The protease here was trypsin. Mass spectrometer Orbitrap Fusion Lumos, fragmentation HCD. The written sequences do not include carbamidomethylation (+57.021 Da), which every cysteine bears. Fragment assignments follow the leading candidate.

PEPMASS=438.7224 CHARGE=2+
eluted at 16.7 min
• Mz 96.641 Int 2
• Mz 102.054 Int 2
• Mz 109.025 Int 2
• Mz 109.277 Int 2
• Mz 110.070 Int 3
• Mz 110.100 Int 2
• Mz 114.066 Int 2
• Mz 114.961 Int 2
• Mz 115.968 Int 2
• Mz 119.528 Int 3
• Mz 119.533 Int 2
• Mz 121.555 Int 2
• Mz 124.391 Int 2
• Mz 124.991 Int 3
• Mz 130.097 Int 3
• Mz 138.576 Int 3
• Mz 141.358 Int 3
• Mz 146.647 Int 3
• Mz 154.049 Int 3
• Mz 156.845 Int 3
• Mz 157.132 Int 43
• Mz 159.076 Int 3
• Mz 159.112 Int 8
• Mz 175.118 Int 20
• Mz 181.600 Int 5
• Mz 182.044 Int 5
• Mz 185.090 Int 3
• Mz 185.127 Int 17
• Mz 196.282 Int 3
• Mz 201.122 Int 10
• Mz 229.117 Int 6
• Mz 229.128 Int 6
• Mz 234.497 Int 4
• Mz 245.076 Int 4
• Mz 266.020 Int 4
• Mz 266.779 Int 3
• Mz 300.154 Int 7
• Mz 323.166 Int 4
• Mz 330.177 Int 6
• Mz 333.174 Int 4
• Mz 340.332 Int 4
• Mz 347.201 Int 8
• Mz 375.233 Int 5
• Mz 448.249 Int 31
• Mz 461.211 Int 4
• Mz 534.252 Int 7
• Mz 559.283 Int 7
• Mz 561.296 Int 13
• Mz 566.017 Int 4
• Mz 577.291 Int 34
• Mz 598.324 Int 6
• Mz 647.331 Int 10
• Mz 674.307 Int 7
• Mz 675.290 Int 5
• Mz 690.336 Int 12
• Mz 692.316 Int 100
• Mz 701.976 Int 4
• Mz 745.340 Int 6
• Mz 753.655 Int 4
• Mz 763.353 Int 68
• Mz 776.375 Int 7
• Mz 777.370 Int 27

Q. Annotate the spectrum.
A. 175.118 = y1 +R; 347.201 = y3 +TA; 448.249 = y4 +T; 577.291 = y5 +E; 692.316 = y6 +D; 763.353 = y7 +A; 185.127 = b2 +LA; 300.154 = b3 +D; 229.128 = y2-NH3; 330.177 = y3-NH3; 559.283 = y5-H2O; 674.307 = y6-H2O; 675.290 = y6-NH3; 745.340 = y7-H2O; 157.132 = a2; 245.076 = internal DE; 102.054 = immonium E

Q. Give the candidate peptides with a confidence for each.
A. LADETTAR
Conf.: confident

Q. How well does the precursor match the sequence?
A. The computed m/z is 438.7247; the error is therefore -5.3 ppm.

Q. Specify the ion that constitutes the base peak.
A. Peak m/z 692.316 -> y6: the last 6 residues (DETTAR), charge 1+.

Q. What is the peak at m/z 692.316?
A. Assignment for m/z 692.316: y6, i.e. the last 6 residues (DETTAR), charge 1+.